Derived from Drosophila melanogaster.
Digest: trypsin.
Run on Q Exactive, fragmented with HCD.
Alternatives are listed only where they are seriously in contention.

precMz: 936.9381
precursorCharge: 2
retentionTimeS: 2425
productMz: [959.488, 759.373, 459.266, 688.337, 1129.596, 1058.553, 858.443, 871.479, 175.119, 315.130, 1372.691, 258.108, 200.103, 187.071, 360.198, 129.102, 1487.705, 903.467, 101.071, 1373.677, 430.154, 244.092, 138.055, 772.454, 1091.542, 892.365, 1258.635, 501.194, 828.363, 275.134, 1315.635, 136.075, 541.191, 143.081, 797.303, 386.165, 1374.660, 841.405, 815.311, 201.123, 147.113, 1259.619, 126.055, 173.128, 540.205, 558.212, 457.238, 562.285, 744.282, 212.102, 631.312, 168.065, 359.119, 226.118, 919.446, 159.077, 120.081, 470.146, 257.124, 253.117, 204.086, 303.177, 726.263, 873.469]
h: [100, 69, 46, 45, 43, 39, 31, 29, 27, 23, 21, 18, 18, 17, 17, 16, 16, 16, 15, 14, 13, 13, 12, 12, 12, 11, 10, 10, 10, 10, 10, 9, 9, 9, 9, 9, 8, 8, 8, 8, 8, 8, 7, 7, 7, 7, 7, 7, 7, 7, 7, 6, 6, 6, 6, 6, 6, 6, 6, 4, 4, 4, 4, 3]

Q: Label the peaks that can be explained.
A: 175.119: y1, 303.177: y3, 360.198: y4, 459.266: y5, 631.312: y7, 688.337: y8, 759.373: y9, 858.443: y10, 959.488: y11, 1058.553: y12, 1129.596: y13, 1258.635: y14, 1372.691: y16, 1487.705: y17, 187.071: b2, 258.108: b3, 386.165: b4, 501.194: b5, 558.212: b6, 744.282: b8, 815.311: b9, 540.205: b6-H2O, 541.191: b6-NH3, 726.263: b8-H2O, 797.303: b9-H2O, 159.077: a2, 173.128: int VT-CO, 200.103: int AQ, 201.123: int VT, 244.092: int QN(+0.98), 315.130: int DAQ, 359.119: int N(+0.98)GGE, 430.154: int DAQN(+0.98), 101.071: immonium Q

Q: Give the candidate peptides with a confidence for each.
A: ADAQN(+0.98)GGEAVTVAGGDVGGAR (confidence 0.99)

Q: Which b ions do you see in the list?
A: b2, b3, b4, b5, b6, b8 and b9.

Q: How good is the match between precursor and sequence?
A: theoretical_mz=936.9378; error=+0.4 ppm.